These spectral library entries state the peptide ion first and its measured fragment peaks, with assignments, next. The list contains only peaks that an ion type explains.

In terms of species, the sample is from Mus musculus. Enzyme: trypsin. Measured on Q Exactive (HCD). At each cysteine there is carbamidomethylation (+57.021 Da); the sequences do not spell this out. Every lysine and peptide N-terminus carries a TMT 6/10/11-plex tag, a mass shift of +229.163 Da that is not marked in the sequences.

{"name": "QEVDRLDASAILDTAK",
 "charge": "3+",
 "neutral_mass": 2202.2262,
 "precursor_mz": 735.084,
 "moz": [229.118,230.170,330.234,358.229,376.276,385.220,429.238,447.313,459.276,477.267,487.272,530.352,543.293,548.361,570.300,578.812,586.340,613.321,622.327,645.381,648.842,657.847,663.388,701.366,714.389,729.410,751.941,752.443,770.930,776.471,828.444,840.441,889.558,923.503,953.525,960.601,1085.579,1118.662,1314.686],
 "y": [851,9937,1051,2097,6641,839,2003,3357,683,682,2590,530,7993,10000,508,916,1891,775,2185,597,646,4055,4788,3513,2216,500,1110,1317,1001,2944,3042,1628,896,464,466,514,762,1519,886],
 "label": ["internal EV","whole tag","a1+","b1+","y1+","internal DRL","b5++","y2+","a2+","b6-NH3++","b2+","y3-H2O+","b7++","y3+","b8-NH3++","b8++","b3+","b9-H2O++","b9++","y4-H2O+","b10-H2O++","b10++","y4+","b4+","b11++","precursor-NH3+++","y12++","y12++ 13C","b12++","y5+","b13++","b5-NH3+","y6+","y15++","b6-NH3+","y7+","b7+","y9+","b10+"]}
Match confidence: near certain

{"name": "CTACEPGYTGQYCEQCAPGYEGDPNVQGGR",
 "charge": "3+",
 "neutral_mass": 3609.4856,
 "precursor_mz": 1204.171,
 "moz": [133.043,136.076,155.082,158.093,175.119,212.103,230.171,232.140,289.162,290.080,293.113,311.171,318.146,390.201,399.211,400.194,417.221,418.140,439.233,447.188,465.164,491.250,516.290,534.290,562.285,619.236,673.311,694.320,722.315,727.385,823.363,851.362,899.434,1005.426,1028.473],
 "y": [394,2520,1619,527,1209,1777,476,809,3464,953,522,373,913,961,364,919,3372,276,435,909,286,833,357,270,876,1052,904,462,1111,10000,1033,3640,1177,355,855],
 "label": ["C(cam) immonium","Y immonium","internal PG","y1-NH3+","y1+","internal PN","whole tag","y2+","y3+","internal CE","internal YE","internal PNV","internal PGY","b1+","y4-H2O+","y4-NH3+","y4+","internal CEQ","internal PNVQ","internal EPGY","internal YEGD","b2+","y5+","a3+","b3+","internal PGYEGD","y13++","a4+","b4+","y7+","a5+","b5+","y9+","b7+","y10+"]}
Match confidence: near certain

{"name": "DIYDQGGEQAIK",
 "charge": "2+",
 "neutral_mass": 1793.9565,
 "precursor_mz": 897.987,
 "moz": [102.055,136.076,187.071,230.170,244.093,315.130,345.197,359.250,372.152,376.276,430.287,458.282,489.360,560.398,593.350,621.345,670.445,671.430,688.455,736.372,817.499,836.436,864.431,874.524,889.476,921.451,931.542,978.471,1041.587,1042.577,1059.597,1060.604,1079.519,1107.516,1174.626,1235.573,1306.616,1337.693,1419.697,1420.690,1450.770],
 "y": [294,251,364,6655,342,159,10000,154,125,7583,2515,3835,2377,1703,718,1737,332,545,956,6992,287,285,1125,520,414,726,1252,647,404,1282,740,767,127,931,482,858,905,511,300,374,155],
 "label": ["E immonium","Y immonium","internal GE","whole tag","internal DQ","internal GEQ","b1+","y1-NH3+","internal QGGE","y1+","a2+","b2+","y2+","y3+","a3+","b3+","y4-H2O+","y4-NH3+","y4+","b4+","y5+","a5+","b5+","y6+","precursor-NH3++","b6+","y7+","b7+","y8-H2O+","y8-NH3+","y8+","y8+ 13C","a8+","b8+","y9+","b9+","b10+","y10+","b11+","b11+ 13C","y11+"]}
Match confidence: near certain

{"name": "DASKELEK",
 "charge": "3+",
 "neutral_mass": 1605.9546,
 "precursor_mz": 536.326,
 "moz": [230.170,345.197,376.276,388.240,416.234,430.766,487.308,495.288,503.267,505.318,530.323,551.828,596.372,616.349,618.403,631.890,747.445],
 "y": [10000,4182,3991,714,1073,802,458,2258,822,1483,449,527,1063,950,2090,4082,922],
 "label": ["whole tag","b1+","y1+","a2+","b2+","b4++","y2-H2O+","b5++","b3+","y2+","precursor-H2O+++","b6++","y6++","b7++","y3+","y7++","y4+"]}
Match confidence: near certain

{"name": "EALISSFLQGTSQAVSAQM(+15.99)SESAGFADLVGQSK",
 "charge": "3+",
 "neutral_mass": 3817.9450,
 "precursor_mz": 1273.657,
 "moz": [101.071,120.081,159.076,200.103,216.097,230.170,235.075,242.150,269.124,276.102,287.135,331.218,334.140,359.213,376.276,402.255,430.250,463.308,515.338,543.334,574.340,591.366,631.360,648.388,656.418,725.439,743.450,747.457,812.471,830.484,860.540,949.554,959.539,975.567,977.551,1046.607,1090.635,1218.695,1250.696],
 "y": [615,2695,714,650,740,4834,592,416,470,344,922,522,227,2068,4836,462,3145,7109,659,4199,515,1340,361,10000,3047,475,1074,2111,1628,1252,1285,417,1791,1130,1361,883,1445,899,887],
 "label": ["Q immonium","F immonium","internal GT","internal QA","internal SQ","whole tag","internal M(+15.99)S","internal LQ","internal QGT-H2O","internal QM(+15.99)","internal QGT","a1+","internal FAD","b1+","y1+","a2+","b2+","y2+","a3+","b3+","y3-NH3+","y3+","y4-NH3+","y4+","b4+","b5-H2O+","b5+","y5+","b6-H2O+","b6+","y6+","a7+","b7-H2O+","y7+","b7+","y8+","b8+","b9+","y10+"]}
Match confidence: near certain